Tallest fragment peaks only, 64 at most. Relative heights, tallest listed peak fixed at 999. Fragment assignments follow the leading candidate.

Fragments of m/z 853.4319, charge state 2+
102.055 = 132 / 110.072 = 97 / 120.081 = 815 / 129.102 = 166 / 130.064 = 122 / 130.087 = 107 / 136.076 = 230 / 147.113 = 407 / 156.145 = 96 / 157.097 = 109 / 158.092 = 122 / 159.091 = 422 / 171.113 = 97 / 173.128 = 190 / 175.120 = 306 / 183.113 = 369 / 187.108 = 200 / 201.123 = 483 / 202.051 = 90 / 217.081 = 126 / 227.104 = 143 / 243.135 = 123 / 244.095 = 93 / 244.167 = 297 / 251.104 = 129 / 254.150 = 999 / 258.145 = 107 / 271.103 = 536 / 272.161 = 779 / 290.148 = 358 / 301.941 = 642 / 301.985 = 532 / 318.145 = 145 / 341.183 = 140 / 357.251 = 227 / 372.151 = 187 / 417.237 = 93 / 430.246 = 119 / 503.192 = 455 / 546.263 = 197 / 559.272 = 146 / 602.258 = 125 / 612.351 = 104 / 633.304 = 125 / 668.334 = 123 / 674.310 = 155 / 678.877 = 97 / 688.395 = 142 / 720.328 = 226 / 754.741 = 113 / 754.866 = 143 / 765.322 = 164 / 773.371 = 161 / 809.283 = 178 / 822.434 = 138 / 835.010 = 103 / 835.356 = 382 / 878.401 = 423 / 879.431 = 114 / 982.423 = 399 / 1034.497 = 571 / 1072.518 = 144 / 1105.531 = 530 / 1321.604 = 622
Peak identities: [(271.10, "y2+ +HD"), (372.15, "y3+ +T"), (503.19, "y4+ +M"), (602.26, "y5+ +V"), (765.32, "y6+ +Y"), (878.40, "y7+ +I"), (1034.50, "y9+ +GV"), (1105.53, "y10+ +A"), (1321.60, "y12+ +SE"), (201.12, "b2+ +IS"), (272.16, "b3+ +A"), (183.11, "b2-H2O+"), (254.15, "b3-H2O+"), (173.13, "a2+"), (244.17, "a3+"), (129.10, "int(GV-CO)"), (157.10, "int(GV)"), (217.08, "int(SE)"), (102.06, "imm E"), (110.07, "imm H"), (136.08, "imm Y")]
Assignment: ISALSEAGVIYVMTHD, high
Mods: none | Error: +5.8 ppm | Bonds covered: 11 of 15 | Observed mass: 1704.849 Da | Residues the ladder does not order: I1-S2, S5-E6, G8-V9, H15-D16

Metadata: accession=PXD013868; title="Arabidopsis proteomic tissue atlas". Sample species: Arabidopsis thaliana. Sample details: strain: Columbia-0; genotype: wild type. Peptides were generated by digestion with trypsin. Which instrument and fragmentation? Q Exactive HF and HCD.